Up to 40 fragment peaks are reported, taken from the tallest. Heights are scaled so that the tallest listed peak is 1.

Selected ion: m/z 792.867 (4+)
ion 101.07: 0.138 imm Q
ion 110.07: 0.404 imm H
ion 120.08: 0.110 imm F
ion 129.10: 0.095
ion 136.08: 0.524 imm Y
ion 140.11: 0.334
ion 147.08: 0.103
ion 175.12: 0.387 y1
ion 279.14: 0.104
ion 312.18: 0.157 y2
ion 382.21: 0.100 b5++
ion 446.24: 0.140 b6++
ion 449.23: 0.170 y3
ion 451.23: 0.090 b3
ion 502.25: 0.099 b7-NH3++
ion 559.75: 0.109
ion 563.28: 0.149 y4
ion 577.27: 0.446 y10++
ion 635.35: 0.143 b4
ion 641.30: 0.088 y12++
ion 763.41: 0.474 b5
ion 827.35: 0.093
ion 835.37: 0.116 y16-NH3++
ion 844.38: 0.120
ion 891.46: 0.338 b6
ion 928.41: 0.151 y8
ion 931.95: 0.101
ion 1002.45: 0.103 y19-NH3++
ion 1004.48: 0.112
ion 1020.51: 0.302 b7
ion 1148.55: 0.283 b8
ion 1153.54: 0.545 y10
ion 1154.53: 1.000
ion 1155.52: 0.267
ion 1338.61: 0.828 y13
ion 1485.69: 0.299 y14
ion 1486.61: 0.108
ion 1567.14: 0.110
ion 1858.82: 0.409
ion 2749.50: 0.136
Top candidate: (prop)-KEHK(prop)QQEQYGNSNFGGAPQGGHNNHHR (strong) or K(prop)EHK(prop)QQEQYGNSNFGGAPQGGHNNHHR (very weak)
Positional isomers that this scan does not fully resolve.
Modified residues: propionylation on the N-terminus and propionylation on K4
Bond coverage: 15 of 26
Protein: Uncharacterized protein YNL208W (YNL208W, P40159)
Residues: 90-116
Protein's organism: Saccharomyces cerevisiae
Observed mass: 3167.439 Da
Residues whose order the peaks leave open: K1-H3, Y9-N13, G16-A17, P18-Q19, G20-N23

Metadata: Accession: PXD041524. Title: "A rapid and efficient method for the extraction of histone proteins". The sample under study is from Saccharomyces cerevisiae. The study develops a filter-aided sample preparation method using acidified ethanol to extract histones from yeast and mammalian cells, aiming to preserve histone integrity and prevent H3 N-terminal clipping. Histone modifications are then profiled by LC-MS/MS, including in fungal clinical isolates available in small amounts. Peptides were produced with trypsin as the protease. The data come from Q Exactive HF.